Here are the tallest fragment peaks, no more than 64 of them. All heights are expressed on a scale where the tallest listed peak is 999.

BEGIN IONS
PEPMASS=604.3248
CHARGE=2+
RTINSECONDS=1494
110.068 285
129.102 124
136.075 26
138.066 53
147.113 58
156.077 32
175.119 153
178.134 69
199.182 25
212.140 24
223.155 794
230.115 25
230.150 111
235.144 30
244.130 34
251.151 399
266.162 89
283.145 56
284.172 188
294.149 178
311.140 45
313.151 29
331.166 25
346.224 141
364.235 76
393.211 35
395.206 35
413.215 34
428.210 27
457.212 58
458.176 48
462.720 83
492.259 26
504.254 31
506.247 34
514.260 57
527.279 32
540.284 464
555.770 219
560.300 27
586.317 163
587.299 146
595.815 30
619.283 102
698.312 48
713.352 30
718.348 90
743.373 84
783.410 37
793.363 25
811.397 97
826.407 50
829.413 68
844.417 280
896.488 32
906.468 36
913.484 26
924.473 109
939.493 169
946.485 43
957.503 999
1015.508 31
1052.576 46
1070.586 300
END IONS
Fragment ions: y1 147.11 | y2 284.17 | y3 413.22 | y4 514.26 | y6 743.37 | y7 844.42 | y8 957.50 | y9 1070.59 | b2 251.15 | b3 364.24 | b8 924.47 | y1-H2O 129.10 | y2-H2O 266.16 | y3-H2O 395.21 | y5-NH3²⁺ 313.15 | y7-H2O 826.41 | y8-H2O 939.49 | y9-H2O 1052.58 | y9-NH3²⁺ 527.28 | b3-H2O 346.22 | b8-H2O 906.47 | a2 223.16 | a8 896.49 | precursor-NH3²⁺ 595.82 | int TQ 230.12
Peptide: HIITTQTEHK (99%)
Mods: none; Elemental formula: C52H86N16O17; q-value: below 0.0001; From protein: cysteine desulfurase (g.33383, A0A1B6GW21); Neutral mass: 1206.635 Da; Residues the ladder does not order: T5-Q6

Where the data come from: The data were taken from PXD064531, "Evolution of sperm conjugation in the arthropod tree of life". Sample conditions: organism: Cuerna striata; material: spermatostyles (pooled from several males); extract: SDS-PAGE gel slice, in-gel tryptic digest; fraction: gel slice 2. Peptides were produced with trypsin as the protease. MS used: Orbitrap Fusion Lumos.